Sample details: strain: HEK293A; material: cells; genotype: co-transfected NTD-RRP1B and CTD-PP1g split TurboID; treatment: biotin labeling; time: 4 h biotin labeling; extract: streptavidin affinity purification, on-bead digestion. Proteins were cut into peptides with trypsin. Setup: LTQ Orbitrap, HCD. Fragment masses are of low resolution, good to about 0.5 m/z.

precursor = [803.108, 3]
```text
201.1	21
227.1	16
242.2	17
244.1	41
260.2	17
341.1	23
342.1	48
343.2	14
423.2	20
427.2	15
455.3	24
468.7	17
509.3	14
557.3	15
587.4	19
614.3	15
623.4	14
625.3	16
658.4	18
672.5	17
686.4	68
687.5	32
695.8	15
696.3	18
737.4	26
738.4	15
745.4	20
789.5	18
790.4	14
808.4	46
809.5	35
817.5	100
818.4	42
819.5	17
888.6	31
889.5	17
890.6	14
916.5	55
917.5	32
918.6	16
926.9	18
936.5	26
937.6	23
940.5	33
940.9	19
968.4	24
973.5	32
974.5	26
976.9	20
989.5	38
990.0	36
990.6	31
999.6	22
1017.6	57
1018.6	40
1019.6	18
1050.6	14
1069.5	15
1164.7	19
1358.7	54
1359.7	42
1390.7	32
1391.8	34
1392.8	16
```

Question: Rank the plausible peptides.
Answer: AIRFVVMVTPEDLKANAEYIK, very high

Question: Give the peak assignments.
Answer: 242.2 = y2-H2O, 260.2 = y2, 341.1 = b3, 423.2 = y3, 468.7 = y8²⁺, 509.3 = b9²⁺, 587.4 = b5, 623.4 = y5, 658.4 = a6, 686.4 = b6, 687.5 = b6 iso1, 696.3 = y12²⁺, 737.4 = y6, 738.4 = y6 iso1, 789.5 = a7, 808.4 = y7, 817.5 = b7, 818.4 = b7 iso1, 888.6 = a8, 916.5 = b8, 917.5 = b8 iso1, 936.5 = y8, 999.6 = b9-H2O, 1017.6 = b9, 1018.6 = b9 iso1, 1164.7 = y10, 1358.7 = b12, 1359.7 = b12 iso1, 1390.7 = y12, 1391.8 = y12 iso1

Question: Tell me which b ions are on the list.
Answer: b3, b5, b6, b7, b8, b9 and b12.

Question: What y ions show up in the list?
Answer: y2, y3, y5, y6, y7, y8, y10 and y12.